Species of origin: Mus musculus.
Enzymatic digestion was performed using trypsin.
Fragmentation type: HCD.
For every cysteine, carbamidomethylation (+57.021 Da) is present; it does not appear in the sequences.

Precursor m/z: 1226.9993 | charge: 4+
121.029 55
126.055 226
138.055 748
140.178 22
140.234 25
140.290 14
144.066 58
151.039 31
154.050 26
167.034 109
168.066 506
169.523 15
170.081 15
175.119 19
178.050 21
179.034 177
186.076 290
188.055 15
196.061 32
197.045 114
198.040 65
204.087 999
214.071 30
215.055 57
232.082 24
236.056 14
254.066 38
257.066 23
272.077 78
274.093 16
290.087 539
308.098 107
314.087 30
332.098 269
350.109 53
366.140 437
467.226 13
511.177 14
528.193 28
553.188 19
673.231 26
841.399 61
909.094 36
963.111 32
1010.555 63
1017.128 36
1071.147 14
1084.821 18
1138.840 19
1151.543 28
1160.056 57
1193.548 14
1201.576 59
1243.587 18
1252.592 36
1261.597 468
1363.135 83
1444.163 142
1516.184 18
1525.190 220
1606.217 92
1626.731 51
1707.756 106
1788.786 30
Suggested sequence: no peptide assigned
Neutral mass: 4903.968 Da